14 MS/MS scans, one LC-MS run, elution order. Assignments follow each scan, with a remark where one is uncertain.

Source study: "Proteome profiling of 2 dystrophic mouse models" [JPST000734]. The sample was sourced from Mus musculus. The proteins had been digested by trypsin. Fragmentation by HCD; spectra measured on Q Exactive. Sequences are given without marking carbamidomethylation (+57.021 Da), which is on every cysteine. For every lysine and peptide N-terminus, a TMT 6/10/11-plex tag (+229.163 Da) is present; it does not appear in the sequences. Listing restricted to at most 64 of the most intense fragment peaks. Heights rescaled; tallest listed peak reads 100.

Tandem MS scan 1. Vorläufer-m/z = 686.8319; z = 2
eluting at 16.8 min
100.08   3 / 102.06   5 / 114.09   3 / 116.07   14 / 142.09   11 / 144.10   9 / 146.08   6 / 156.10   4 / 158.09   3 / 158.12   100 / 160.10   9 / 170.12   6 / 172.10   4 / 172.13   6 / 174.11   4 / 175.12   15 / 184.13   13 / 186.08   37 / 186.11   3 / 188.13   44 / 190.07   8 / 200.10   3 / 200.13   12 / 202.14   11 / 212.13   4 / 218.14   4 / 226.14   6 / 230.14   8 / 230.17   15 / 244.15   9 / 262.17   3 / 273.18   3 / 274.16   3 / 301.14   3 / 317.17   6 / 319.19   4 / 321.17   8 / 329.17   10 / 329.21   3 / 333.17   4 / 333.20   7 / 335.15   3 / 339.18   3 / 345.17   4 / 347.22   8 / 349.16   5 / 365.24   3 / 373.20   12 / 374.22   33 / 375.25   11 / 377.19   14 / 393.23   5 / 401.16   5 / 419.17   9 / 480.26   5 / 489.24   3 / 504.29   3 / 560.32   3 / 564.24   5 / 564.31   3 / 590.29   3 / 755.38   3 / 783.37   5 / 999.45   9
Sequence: YSSSETN[Deamidated]AQR, 80%
Marked peaks:
- 102.06: immonium E
- 158.09: y1-NH3
- 175.12: y1
- 230.17: cleaved tag
- 365.24: a1
- 374.22: y3
- 393.23: b1
- 480.26: b2
- 489.24: y4
- 590.29: y5
- 755.38: a5
- 783.37: b5
- 999.45: b7

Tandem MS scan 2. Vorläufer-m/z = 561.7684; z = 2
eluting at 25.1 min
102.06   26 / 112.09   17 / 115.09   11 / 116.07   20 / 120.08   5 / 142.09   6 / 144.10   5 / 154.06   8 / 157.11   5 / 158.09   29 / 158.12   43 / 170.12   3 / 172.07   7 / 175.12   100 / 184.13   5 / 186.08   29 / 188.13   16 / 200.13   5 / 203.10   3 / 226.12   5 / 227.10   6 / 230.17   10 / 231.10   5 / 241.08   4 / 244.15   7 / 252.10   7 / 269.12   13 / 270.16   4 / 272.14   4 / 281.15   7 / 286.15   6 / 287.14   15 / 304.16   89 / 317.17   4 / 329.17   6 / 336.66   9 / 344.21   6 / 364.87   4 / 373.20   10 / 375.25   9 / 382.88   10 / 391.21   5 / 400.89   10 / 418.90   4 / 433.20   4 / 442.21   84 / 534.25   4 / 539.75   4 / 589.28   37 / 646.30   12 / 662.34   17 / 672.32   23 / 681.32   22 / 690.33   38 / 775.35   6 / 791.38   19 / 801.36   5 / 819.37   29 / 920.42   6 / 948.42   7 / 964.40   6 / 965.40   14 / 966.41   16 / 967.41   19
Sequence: D[Dehydrated]DFTEER, 45% / DD[Dehydrated]FTEER, 45%
Marked peaks, assuming the first:
- 102.06: immonium E
- 112.09: immonium R-NH3
- 120.08: immonium F
- 157.11: y1-H2O
- 158.09: y1-NH3
- 175.12: y1
- 203.10: TE-CO internal
- 230.17: cleaved tag
- 231.10: TE internal
- 286.15: y2-H2O
- 287.14: y2-NH3
- 304.16: y2
- 433.20: y3
- 442.21: b2
- 534.25: y4
- 589.28: b3
- 662.34: a4
- 672.32: b4-H2O
- 681.32: y5
- 690.33: b4
- 791.38: a5
- 801.36: b5-H2O
- 819.37: b5
- 920.42: a6
- 948.42: b6

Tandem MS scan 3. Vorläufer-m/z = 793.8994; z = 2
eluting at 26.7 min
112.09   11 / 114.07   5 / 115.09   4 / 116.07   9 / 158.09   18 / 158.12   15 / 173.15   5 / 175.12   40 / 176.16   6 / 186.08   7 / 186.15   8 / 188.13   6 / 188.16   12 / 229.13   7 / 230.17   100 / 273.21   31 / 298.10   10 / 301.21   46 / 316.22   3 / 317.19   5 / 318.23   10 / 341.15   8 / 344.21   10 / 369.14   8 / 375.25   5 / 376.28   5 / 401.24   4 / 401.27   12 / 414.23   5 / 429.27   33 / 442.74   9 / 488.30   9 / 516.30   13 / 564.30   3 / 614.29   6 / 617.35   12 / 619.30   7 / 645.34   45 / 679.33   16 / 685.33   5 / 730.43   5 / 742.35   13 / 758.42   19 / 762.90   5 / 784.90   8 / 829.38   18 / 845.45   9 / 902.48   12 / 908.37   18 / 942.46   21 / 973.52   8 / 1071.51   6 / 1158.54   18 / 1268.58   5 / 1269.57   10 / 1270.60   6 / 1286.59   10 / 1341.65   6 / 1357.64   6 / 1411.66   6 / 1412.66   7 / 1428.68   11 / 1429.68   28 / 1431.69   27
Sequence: AQSELSGAAD[Dehydrated]EAAR, 75% / AQSELSGAADE[Dehydrated]AAR, 10%
Marked peaks, assuming the first:
- 112.09: immonium R-NH3
- 158.09: y1-NH3
- 175.12: y1
- 229.13: y2-NH3
- 230.17: cleaved tag
- 273.21: a1
- 298.10: AD[Dehydrated]E internal
- 301.21: b1
- 317.19: y3
- 369.14: AAD[Dehydrated]E internal
- 401.27: a2
- 429.27: b2
- 488.30: a3
- 516.30: b3
- 614.29: y6
- 617.35: a4
- 645.34: b4
- 685.33: y7
- 730.43: a5
- 742.35: y8
- 758.42: b5
- 784.90: p-H2O++
- 829.38: y9
- 845.45: b6
- 902.48: b7
- 942.46: y10
- 973.52: b8
- 1071.51: y11
- 1158.54: y12
- 1268.58: y13-H2O
- 1269.57: y13-NH3
- 1286.59: y13
- 1341.65: b12

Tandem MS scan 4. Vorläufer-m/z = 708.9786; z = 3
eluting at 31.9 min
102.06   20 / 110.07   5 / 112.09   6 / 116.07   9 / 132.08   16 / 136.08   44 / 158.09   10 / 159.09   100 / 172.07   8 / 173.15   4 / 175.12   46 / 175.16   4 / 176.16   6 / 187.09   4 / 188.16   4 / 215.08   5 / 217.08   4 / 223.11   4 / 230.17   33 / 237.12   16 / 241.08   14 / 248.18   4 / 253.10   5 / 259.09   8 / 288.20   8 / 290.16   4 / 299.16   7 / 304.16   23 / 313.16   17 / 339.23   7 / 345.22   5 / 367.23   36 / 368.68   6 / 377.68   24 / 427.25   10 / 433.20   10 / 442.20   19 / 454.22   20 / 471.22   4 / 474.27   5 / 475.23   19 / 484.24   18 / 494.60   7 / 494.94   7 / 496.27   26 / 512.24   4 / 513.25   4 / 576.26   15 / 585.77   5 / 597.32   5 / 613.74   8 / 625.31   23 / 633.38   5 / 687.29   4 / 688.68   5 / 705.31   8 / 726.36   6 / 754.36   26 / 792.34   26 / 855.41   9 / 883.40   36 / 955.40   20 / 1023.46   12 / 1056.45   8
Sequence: HEEEEWTYSEE[Methyl]EER, 80% / HEEEEWTYSEEE[Methyl]ER, 5%
Marked peaks, assuming the first:
- 102.06: immonium E
- 110.07: immonium H
- 112.09: immonium R-NH3
- 136.08: immonium Y
- 158.09: y1-NH3
- 159.09: immonium W
- 175.12: y1
- 217.08: SE internal
- 230.17: cleaved tag
- 241.08: EE-H2O internal
- 259.09: EE internal
- 304.16: y2
- 313.16: b3++
- 339.23: a1
- 367.23: b1
- 368.68: b4-H2O++
- 377.68: b4++
- 433.20: y3
- 442.20: b5++
- 496.27: b2
- 576.26: y4
- 585.77: b7++
- 597.32: a3
- 625.31: b3
- 687.29: y5-H2O
- 705.31: y5
- 726.36: a4
- 754.36: b4
- 792.34: y6
- 855.41: a5
- 883.40: b5
- 955.40: y7
- 1056.45: y8

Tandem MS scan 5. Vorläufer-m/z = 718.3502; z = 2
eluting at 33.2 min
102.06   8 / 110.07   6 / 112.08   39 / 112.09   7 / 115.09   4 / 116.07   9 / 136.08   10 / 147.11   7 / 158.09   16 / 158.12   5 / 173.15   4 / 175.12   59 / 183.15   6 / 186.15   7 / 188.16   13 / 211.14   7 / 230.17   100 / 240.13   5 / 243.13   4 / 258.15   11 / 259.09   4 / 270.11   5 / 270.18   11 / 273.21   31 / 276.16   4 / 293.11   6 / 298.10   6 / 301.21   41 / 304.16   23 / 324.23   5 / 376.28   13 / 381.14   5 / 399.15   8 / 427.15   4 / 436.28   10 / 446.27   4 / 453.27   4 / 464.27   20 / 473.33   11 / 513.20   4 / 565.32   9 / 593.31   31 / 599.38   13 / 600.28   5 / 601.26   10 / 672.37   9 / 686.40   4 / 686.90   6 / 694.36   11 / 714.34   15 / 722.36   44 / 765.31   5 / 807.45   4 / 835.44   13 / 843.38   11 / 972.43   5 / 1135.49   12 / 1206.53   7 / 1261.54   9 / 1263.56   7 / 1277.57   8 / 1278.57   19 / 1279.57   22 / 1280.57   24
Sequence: AYEEIAD[Dehydrated]EER, 75% / AYEEIADE[Dehydrated]ER, 10%
Marked peaks, assuming the first:
- 102.06: immonium E
- 112.09: immonium R-NH3
- 136.08: immonium Y
- 158.09: y1-NH3
- 175.12: y1
- 230.17: cleaved tag
- 243.13: EI internal
- 259.09: EE internal
- 273.21: a1
- 293.11: YE internal
- 298.10: AD[Dehydrated]E internal
- 301.21: b1
- 304.16: y2
- 427.15: AD[Dehydrated]EE internal
- 436.28: a2
- 464.27: b2
- 513.20: y4-NH3
- 565.32: a3
- 593.31: b3
- 601.26: y5
- 694.36: a4
- 714.34: y6
- 722.36: b4
- 807.45: a5
- 835.44: b5
- 843.38: y7
- 972.43: y8
- 1135.49: y9

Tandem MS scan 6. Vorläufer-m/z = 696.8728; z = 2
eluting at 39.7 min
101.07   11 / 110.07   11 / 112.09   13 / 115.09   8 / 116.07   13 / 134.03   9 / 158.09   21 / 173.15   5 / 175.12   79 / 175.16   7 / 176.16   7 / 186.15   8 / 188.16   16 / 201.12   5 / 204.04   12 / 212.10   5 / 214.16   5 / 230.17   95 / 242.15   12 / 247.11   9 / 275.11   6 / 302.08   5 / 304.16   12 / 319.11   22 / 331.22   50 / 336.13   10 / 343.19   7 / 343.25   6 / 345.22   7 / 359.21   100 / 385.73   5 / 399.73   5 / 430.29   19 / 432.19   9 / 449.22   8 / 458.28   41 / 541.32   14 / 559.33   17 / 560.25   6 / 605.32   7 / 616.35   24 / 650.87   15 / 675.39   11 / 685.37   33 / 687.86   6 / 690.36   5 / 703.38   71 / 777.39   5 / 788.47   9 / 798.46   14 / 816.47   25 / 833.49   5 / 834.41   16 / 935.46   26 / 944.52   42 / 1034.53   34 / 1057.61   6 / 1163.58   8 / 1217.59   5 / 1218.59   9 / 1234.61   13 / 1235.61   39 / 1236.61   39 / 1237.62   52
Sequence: EVTGSIQLCR[Deamidated], 20% / EVTGSIQ[Deamidated]LCR, 10%
Marked peaks, assuming the first:
- 101.07: immonium Q
- 158.09: y1-H2O
- 201.12: VT internal
- 214.16: IQ-CO internal
- 230.17: cleaved tag
- 242.15: IQ internal
- 319.11: y2-NH3
- 331.22: a1
- 336.13: y2
- 359.21: b1
- 430.29: a2
- 432.19: y3-NH3
- 449.22: y3
- 458.28: b2
- 541.32: b3-H2O
- 559.33: b3
- 560.25: y4-NH3
- 616.35: b4
- 675.39: a5
- 685.37: b5-H2O
- 687.86: p-H2O++
- 690.36: y5
- 703.38: b5
- 777.39: y6
- 788.47: a6
- 798.46: b6-H2O
- 816.47: b6
- 834.41: y7
- 935.46: y8
- 944.52: b7
- 1034.53: y9
- 1057.61: b8

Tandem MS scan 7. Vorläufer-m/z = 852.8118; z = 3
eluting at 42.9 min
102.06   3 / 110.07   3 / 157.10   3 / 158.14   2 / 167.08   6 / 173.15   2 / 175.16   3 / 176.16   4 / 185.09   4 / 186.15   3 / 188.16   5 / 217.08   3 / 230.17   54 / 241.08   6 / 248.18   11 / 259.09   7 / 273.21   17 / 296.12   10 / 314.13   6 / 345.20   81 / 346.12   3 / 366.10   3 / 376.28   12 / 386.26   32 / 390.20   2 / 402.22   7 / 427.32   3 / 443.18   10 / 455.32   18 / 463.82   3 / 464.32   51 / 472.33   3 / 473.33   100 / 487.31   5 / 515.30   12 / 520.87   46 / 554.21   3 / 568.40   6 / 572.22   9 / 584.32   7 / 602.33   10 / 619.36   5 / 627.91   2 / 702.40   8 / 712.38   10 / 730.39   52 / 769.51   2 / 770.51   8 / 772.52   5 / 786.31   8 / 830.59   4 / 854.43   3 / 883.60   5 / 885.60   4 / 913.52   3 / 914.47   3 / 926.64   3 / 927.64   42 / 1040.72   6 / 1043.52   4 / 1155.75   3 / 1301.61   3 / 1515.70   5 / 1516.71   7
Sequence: none found

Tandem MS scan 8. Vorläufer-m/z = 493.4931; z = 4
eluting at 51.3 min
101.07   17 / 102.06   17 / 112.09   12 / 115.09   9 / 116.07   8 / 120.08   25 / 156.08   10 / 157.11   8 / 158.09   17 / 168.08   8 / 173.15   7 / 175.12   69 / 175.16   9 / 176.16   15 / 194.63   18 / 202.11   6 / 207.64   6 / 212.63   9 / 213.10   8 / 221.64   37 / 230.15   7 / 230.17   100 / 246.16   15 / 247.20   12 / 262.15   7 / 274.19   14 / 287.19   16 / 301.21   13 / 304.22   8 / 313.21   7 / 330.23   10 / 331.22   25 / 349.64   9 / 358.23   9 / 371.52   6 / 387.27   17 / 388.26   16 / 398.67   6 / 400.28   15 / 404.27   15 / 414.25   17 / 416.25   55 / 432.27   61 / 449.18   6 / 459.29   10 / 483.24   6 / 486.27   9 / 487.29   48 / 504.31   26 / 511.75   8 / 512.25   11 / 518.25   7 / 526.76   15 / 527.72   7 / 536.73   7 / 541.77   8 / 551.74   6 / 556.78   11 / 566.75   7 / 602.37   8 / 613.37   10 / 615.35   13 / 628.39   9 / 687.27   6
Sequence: WAQEDFVQSPELVR with a calcium ion in place of two protons (+37.947 Da) (unlocalised), 90%
Marked peaks:
- 101.07: immonium Q
- 102.06: immonium E
- 112.09: immonium R-NH3
- 120.08: immonium F
- 157.11: y1-H2O
- 158.09: y1-NH3
- 175.12: y1
- 230.17: cleaved tag
- 274.19: y2
- 387.27: y3
- 388.26: a1
- 416.25: b1
- 459.29: a2
- 483.24: y8++
- 487.29: b2
- 556.78: y9++
- 615.35: b3

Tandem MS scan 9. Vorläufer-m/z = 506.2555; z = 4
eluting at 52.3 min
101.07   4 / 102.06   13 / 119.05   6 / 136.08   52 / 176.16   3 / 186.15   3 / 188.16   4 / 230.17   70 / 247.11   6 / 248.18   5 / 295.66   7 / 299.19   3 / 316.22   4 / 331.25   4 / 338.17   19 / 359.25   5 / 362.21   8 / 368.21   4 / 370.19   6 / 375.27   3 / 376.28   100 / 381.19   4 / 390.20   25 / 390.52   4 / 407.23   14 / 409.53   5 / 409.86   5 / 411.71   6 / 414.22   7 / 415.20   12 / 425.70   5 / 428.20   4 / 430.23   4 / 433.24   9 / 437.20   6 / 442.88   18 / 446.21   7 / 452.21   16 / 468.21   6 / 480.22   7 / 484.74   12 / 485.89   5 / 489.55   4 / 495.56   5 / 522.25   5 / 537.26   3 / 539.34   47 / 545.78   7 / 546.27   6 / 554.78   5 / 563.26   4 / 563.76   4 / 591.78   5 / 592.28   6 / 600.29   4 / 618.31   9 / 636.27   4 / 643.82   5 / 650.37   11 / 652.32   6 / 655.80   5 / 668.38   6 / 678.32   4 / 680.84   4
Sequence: CDITGLIEGQEYK + a calcium ion in place of two protons (+37.947 Da) (site open), 90%
Marked peaks:
- 101.07: immonium Q
- 102.06: immonium E
- 136.08: immonium Y
- 230.17: cleaved tag
- 359.25: y1-NH3
- 362.21: a1
- 376.28: y1
- 390.20: b1
- 539.34: y2
- 618.31: b3
- 643.82: y9-NH3++
- 650.37: y3-H2O
- 652.32: y9++
- 668.38: y3

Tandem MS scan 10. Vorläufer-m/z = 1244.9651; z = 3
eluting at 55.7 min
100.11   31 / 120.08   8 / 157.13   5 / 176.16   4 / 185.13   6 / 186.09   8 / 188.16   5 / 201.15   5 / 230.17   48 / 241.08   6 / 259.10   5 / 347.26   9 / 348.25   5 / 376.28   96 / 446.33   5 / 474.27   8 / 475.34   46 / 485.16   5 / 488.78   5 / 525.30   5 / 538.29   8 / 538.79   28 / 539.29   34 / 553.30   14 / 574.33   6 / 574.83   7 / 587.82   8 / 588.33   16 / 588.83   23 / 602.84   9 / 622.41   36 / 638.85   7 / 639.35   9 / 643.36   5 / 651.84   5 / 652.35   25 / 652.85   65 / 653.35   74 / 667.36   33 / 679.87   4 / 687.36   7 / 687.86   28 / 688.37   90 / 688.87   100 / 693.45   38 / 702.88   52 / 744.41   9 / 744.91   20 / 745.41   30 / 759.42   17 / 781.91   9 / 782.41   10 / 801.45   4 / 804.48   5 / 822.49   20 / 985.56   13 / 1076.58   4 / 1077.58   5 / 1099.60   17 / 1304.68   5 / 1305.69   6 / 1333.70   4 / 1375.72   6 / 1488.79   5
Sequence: MKEEEAEALLAGQEDSNGCINYEAFVK, 75%
Marked peaks:
- 120.08: immonium F
- 157.13: AL-CO internal
- 185.13: AL internal
- 186.09: GQ internal
- 230.17: cleaved tag
- 259.10: SNG internal
- 376.28: y1
- 475.34: y2
- 488.78: b4++
- 553.30: b5++
- 588.83: b6++
- 622.41: y3
- 653.35: b7++
- 688.87: b8++
- 693.45: y4
- 745.41: b9++
- 804.48: y5-H2O
- 822.49: y5
- 985.56: y6
- 1099.60: y7

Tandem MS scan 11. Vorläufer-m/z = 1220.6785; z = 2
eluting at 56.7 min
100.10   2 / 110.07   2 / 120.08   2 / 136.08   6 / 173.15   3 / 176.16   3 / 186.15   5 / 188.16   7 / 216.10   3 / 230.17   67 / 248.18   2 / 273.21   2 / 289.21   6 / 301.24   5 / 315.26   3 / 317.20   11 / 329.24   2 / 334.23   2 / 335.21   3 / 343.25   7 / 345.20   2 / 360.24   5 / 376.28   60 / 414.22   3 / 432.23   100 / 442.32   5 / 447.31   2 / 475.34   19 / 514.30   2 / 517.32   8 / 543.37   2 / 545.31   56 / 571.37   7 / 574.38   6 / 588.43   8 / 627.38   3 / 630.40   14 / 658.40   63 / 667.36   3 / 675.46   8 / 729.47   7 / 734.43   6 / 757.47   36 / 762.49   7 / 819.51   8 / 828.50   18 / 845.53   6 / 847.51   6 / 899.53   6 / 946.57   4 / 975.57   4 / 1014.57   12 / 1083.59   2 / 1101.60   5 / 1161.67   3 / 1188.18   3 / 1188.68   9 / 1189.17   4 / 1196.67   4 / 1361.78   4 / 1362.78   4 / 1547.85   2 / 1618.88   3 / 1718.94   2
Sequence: SDLLVAADSITNTM[Oxidation]SSLVK as its M+1 isotope, 99%
Marked peaks:
- 216.10: TN internal
- 230.17: cleaved tag
- 289.21: a1
- 317.20: b1
- 376.28: y1
- 414.22: b2-H2O
- 432.23: b2
- 475.34: y2
- 517.32: a3
- 545.31: b3
- 588.43: y3
- 630.40: a4
- 658.40: b4
- 675.46: y4
- 729.47: a5
- 757.47: b5
- 762.49: y5
- 828.50: b6
- 845.53: y6-CH4SO
- 899.53: b7
- 946.57: y7-CH4SO
- 1014.57: b8
- 1083.59: b9-H2O
- 1101.60: b9
- 1161.67: y9-CH4SO
- 1188.18: p-CH4SO++
- 1188.68: p-CH4SO++ 13C
- 1196.67: b10-H2O
- 1361.78: y11-CH4SO
- 1362.78: y11-CH4SO 13C
- 1547.85: y13-CH4SO
- 1618.88: y14-CH4SO

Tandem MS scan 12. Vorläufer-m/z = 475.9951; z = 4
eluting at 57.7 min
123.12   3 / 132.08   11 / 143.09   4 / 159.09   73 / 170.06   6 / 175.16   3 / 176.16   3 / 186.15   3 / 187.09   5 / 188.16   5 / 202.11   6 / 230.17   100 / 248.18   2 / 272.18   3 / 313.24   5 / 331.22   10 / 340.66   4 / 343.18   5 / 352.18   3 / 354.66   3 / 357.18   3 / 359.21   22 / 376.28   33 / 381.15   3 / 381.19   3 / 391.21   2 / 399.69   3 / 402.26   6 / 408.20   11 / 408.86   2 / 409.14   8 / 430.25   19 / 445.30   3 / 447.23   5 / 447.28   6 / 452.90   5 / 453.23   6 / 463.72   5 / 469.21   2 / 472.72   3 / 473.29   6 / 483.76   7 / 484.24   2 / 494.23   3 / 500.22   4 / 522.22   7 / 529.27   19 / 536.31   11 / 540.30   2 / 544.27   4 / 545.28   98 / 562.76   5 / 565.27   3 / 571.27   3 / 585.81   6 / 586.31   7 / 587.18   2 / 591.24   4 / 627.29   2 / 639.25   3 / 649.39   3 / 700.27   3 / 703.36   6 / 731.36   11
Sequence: EADWILEQLCK + a calcium ion in place of two protons (+37.947 Da) (site open), 90%
Marked peaks:
- 159.09: immonium W
- 230.17: cleaved tag
- 331.22: a1
- 359.21: b1
- 376.28: y1
- 402.26: a2
- 409.14: LE[Cation:Ca]Q internal
- 430.25: b2
- 463.72: y5-H2O++
- 472.72: y5++
- 522.22: ILE[Cation:Ca]Q internal
- 529.27: y6++
- 536.31: y2
- 545.28: b3
- 585.81: y7++
- 586.31: y7++ 13C
- 649.39: y3
- 703.36: a4
- 731.36: b4

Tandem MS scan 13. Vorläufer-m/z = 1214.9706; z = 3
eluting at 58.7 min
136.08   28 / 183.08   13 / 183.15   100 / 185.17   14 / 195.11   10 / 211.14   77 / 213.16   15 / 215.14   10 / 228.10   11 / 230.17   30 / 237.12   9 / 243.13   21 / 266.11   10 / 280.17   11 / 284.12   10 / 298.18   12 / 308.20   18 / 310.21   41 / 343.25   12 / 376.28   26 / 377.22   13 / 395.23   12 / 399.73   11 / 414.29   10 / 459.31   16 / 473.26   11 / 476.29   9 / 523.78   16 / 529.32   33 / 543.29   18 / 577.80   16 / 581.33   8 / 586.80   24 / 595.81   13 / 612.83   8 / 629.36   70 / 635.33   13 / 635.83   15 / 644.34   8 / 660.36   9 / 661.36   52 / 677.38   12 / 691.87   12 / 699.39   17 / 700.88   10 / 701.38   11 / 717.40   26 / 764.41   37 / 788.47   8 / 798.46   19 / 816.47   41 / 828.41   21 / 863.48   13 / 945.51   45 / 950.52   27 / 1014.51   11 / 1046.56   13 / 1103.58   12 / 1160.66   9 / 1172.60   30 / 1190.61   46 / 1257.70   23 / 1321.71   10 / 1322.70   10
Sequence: LADTSVETGSPIVLEATYSGTPPISVSW[Dioxidation]M[Oxidation]K, 40%
Marked peaks:
- 136.08: immonium Y
- 230.17: cleaved tag
- 280.17: SPI-H2O internal
- 298.18: SPI internal
- 308.20: PPI internal
- 310.21: PIV internal
- 343.25: b1
- 376.28: y1
- 395.23: PPIS internal
- 414.29: b2
- 459.31: y2-CH4SO
- 529.32: b3
- 581.33: PPISVS internal
- 612.83: y8++
- 629.36: y9-CH4SO++
- 661.36: y9++
- 677.38: y3-CH4SO
- 699.39: b5-H2O
- 717.40: b5
- 764.41: y4-CH4SO
- 788.47: a6
- 798.46: b6-H2O
- 816.47: b6
- 828.41: y4
- 863.48: y5-CH4SO
- 945.51: b7
- 950.52: y6-CH4SO
- 1014.51: y6
- 1046.56: b8
- 1103.58: b9
- 1160.66: y8-CH4SO
- 1172.60: b10-H2O
- 1190.61: b10
- 1257.70: y9-CH4SO
- 1321.71: y9
- 1322.70: y9 13C

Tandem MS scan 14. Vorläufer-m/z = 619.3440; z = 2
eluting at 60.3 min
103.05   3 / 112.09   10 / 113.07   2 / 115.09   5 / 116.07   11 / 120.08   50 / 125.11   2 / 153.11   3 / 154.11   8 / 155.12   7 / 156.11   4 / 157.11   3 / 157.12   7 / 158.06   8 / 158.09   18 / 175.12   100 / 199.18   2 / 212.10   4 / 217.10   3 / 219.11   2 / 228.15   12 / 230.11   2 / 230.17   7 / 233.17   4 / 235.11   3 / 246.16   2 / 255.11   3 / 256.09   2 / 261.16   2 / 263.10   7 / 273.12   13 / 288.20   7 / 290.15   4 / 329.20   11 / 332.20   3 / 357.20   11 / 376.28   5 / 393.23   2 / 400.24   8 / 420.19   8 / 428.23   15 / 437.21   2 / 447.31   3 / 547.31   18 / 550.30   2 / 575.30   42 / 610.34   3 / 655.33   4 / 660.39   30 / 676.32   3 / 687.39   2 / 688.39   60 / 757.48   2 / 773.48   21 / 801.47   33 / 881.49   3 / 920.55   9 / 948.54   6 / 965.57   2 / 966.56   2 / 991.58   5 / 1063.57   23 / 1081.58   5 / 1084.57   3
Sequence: LFTD[Dehydrated]LFDR, 75% / LFT[Dehydrated]DLFDR, 15%
Marked peaks, assuming the first:
- 112.09: immonium R-NH3
- 120.08: immonium F
- 157.11: y1-H2O
- 158.09: y1-NH3
- 175.12: y1
- 230.17: cleaved tag
- 233.17: LF-CO internal
- 235.11: FD-CO internal
- 261.16: LF internal
- 263.10: FD internal
- 273.12: y2-NH3
- 290.15: y2
- 420.19: y3-NH3
- 437.21: y3
- 550.30: y4
- 610.34: p-H2O++
- 660.39: a4
- 688.39: b4
- 773.48: a5
- 801.47: b5
- 920.55: a6
- 948.54: b6
- 1063.57: b7